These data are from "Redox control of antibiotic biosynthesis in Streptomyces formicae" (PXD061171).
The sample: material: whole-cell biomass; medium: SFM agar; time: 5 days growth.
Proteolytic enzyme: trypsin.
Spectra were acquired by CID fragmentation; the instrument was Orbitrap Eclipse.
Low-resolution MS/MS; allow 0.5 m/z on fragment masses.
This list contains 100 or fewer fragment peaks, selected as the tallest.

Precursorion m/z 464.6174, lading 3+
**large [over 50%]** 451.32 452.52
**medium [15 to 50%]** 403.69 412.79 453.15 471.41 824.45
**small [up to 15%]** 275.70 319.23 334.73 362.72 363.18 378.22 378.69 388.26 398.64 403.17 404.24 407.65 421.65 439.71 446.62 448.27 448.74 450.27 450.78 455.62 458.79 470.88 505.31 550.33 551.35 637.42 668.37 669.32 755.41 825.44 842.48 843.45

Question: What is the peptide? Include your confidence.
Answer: (tmtpro)-SLYSSVK(tmtpro), confident

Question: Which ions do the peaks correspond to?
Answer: y(2)(2+) = 275.70, y(3)(2+) = 319.23, b(3)(2+) = 334.73, y(4)(2+) = 362.72, b(4)(2+) = 378.22, b(5)-H2O(2+) = 412.79, b(5)(2+) = 421.65, y(1) = 451.32, b(6)(2+) = 471.41, b(2) = 505.31, y(2) = 550.33, y(2) isotope = 551.35, b(3) = 668.37, b(3) isotope = 669.32, b(4) = 755.41, b(5)-H2O = 824.45, b(5)-H2O isotope = 825.44, b(5) = 842.48, b(5) isotope = 843.45

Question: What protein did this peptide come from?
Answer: Peptidase S8/S53 domain-containing protein (KY5_5080, A0A291QEW0), residues 943 to 949.

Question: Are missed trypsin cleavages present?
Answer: Missed sites: 0.

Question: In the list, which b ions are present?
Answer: b2, b3, b4, b5 and b6.